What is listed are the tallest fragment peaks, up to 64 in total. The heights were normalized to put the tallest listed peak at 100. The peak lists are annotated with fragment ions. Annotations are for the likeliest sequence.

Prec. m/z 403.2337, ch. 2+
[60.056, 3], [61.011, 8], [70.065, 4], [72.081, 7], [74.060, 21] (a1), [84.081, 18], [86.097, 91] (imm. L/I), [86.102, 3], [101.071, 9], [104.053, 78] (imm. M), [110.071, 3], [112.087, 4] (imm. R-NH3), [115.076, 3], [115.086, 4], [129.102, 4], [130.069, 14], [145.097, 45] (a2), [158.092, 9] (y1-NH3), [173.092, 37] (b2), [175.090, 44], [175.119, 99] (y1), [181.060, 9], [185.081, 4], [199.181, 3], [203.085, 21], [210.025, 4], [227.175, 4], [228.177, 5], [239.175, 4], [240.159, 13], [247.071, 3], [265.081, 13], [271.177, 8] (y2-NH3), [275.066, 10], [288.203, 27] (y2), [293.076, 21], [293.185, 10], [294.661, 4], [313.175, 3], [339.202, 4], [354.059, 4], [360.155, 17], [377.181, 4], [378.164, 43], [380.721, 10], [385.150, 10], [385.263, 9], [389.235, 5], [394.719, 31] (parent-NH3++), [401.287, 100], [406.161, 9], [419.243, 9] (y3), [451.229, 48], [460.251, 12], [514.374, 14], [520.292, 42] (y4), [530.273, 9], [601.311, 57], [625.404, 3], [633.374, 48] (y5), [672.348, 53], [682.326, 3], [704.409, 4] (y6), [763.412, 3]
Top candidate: TAITMLR - 0.99
Molecular formula: C34H64N10O10S | Share of listed intensity explained: 45% | Bonds covered: 6 of 6 | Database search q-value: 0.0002 | Protein's organism: Synechocystis sp. | Measured neutral mass: 804.453 Da

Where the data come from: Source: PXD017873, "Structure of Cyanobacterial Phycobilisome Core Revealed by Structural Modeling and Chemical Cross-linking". In terms of species, the sample is from Synechocystis sp. PCC 6803 substr. GT-S. Recorded for this sample: treatment: BS3 chemical cross-linking. The peptides come from proteins digested with trypsin. Run on Q Exactive HF.